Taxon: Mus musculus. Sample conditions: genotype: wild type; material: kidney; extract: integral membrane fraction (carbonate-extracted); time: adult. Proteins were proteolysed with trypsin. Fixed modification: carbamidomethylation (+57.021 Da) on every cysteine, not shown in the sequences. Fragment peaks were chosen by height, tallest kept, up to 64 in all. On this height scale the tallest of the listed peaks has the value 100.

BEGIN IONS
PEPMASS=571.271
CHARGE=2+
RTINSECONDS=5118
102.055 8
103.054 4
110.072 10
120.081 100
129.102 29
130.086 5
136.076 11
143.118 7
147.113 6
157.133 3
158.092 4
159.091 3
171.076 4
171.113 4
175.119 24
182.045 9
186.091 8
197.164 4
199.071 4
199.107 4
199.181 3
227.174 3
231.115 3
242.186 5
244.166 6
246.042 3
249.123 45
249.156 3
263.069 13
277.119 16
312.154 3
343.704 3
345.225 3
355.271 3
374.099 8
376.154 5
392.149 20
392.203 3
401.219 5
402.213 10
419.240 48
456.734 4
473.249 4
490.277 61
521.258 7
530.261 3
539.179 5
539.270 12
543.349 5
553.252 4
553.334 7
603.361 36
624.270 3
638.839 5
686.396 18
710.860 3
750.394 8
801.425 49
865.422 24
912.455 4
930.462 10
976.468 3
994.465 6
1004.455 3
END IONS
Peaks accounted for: imm. E (102.055), imm. F (120.081), y1-17 (158.092), y1 (175.119), a2 (249.123), internal-DM(ox) (263.069), b2 (277.119), internal-DM(ox)I (376.154), b3 (392.149), y3-17 (402.213), y3 (419.240), y4-17 (473.249), y4 (490.277), b4 (539.179), prec-64^2 (539.270), y5 (603.361), y6-64 (686.396), y6 (750.394), y7-64 (801.425), y7 (865.422), y8-64 (930.462), y8 (994.465)
Interpretation: FEDM(ox)IAPFR
Assignment confidence: firm, 99%
Modified residues: oxidation on M4
Molecular formula: C52H76N12O15S
Theoretical neutral mass: 1140.5274 Da
Backbone bonds with an ion: 7 of 8
Organism: Mus musculus
Neutral mass: 1140.527 Da
Order not fixed by the main ion series: P7-F8